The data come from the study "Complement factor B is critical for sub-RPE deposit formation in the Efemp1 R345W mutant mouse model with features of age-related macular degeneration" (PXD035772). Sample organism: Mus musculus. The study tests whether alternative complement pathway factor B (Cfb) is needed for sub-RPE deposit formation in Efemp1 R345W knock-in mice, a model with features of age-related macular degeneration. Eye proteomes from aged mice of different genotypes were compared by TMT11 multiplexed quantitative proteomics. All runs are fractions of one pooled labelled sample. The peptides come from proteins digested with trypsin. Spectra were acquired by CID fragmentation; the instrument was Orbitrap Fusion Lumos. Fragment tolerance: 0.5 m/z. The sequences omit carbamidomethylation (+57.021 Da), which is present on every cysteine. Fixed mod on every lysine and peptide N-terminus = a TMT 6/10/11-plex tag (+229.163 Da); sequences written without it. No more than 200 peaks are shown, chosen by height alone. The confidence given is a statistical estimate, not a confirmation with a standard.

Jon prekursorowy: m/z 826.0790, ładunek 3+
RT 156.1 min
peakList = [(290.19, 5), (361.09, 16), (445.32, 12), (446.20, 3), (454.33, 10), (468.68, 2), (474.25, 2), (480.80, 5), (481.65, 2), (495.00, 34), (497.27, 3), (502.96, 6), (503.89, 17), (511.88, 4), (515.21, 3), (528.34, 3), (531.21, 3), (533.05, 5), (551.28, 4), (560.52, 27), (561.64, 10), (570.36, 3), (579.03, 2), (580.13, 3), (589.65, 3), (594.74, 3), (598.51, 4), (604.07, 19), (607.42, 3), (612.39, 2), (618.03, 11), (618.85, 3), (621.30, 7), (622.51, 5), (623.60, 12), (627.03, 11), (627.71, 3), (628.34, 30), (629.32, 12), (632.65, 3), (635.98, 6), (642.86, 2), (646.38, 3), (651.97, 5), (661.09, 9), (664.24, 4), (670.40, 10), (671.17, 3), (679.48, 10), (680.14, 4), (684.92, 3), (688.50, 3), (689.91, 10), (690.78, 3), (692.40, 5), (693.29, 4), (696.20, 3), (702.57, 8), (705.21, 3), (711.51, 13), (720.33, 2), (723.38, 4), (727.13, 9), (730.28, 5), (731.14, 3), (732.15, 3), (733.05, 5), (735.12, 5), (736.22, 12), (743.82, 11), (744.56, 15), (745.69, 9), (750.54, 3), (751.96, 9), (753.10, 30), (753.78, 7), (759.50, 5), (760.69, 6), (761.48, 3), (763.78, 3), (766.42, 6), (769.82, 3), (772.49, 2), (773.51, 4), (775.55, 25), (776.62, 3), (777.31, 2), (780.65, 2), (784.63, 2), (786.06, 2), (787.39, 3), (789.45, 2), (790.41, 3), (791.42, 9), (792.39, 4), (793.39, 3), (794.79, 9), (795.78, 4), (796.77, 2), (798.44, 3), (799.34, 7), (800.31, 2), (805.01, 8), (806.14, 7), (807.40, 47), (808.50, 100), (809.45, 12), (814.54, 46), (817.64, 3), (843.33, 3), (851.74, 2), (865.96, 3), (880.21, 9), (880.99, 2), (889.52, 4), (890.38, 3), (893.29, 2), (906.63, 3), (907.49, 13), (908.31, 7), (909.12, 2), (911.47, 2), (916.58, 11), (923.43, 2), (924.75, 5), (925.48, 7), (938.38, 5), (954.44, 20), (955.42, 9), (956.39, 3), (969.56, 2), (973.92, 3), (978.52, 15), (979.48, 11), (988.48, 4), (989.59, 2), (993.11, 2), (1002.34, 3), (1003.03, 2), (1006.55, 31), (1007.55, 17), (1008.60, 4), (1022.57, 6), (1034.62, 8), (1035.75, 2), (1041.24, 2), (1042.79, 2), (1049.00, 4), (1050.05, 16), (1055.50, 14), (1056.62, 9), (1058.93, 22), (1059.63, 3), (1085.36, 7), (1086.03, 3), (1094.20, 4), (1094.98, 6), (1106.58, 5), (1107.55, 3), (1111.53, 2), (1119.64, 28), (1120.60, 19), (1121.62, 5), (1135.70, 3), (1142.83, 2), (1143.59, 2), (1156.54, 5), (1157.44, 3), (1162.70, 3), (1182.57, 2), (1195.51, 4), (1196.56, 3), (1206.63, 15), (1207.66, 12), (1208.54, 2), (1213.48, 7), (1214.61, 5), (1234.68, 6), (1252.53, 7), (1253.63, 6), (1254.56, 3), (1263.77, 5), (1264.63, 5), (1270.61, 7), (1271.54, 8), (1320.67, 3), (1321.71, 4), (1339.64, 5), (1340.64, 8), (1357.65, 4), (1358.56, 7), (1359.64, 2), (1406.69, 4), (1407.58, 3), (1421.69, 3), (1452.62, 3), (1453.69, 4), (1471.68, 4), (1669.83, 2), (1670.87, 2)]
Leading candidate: DLYANTVLSGGTTM[Oxidation]YP[Oxidation]GIADR
Conf.: 30%
Not ruled out: DLYANTVLSGGTTM[Oxidation]YP[Oxidation]GLADR, 30%
Measured neutral mass: 2475.215 Da
Interpreted peaks, taking the likeliest candidate: 290.19: y2; 361.09: y3; 474.25: y4; 531.21: y5; 807.40: y7; 954.44: y8; 1055.50: y9; 1156.54: y10; 1213.48: y11; 1270.61: y12; 1357.65: y13; 679.48: y13++; 736.22: y14++; 621.30: b3; 692.40: b4; 907.49: b6; 454.33: b6++; 1006.55: b7; 503.89: b7++; 1119.64: b8; 560.52: b8++; 1206.63: b9; 604.07: b9++; 1263.77: b10; 1320.67: b11; 661.09: b11++; 1421.69: b12; 711.51: b12++; 1669.83: b14; 1058.93: b18++; 627.03: y12-H2O++; 670.40: y13-H2O++; 623.60: b10-H2O++; 753.10: b13-H2O++; 978.52: a7; 908.31: b6 isotope; 955.42: y8 isotope; 1007.55: b7 isotope; 1056.62: y9 isotope; 1120.60: b8 isotope; 1157.44: y10 isotope; 1207.66: b9 isotope; 1214.61: y11 isotope